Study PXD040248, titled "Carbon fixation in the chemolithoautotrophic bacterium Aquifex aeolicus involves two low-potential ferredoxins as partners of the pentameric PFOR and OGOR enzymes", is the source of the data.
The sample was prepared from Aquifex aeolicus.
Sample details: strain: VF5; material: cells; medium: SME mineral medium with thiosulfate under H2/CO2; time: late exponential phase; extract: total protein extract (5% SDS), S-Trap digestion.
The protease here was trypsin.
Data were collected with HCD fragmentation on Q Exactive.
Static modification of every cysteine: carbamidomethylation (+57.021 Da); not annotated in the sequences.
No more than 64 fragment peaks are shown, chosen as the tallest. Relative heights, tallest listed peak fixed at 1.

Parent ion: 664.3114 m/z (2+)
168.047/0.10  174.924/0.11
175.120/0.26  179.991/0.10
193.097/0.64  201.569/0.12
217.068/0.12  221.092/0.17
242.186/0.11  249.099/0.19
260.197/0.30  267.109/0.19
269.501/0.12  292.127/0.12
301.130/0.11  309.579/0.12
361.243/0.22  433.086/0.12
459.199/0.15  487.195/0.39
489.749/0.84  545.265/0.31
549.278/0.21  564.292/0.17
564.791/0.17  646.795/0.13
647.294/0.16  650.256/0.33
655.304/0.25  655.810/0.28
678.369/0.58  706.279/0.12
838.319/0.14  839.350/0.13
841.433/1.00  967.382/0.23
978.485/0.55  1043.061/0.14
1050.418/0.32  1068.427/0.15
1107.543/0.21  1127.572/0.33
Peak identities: y2 (260.197), y3 (361.243), y6 (678.369), y7 (841.433), y8 (978.485), y8^2 (489.749), y9 (1107.543), b2 (221.092), b4 (487.195), b5 (650.256), b8 (967.382), b9 (1068.427), y2-H2O (242.186), y9-H2O^2 (545.265), b9-H2O (1050.418), a2 (193.097), a4 (459.199), precursor-H2O^2 (655.304), internal-EH-H2O (249.099), internal-EH (267.109), internal-HY (301.130), precursor-H2O^2 13C (655.810)
Sequence: GYEHYTSETLK
Estimated probability: 99%
Lower-ranked matches: none close
Mods: none
Share of listed intensity explained: 72%
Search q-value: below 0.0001
Species: Aquifex aeolicus
Neutral mass: 1326.608 Da
Order taken from the database: G1-Y2, T6-E8, L10-K11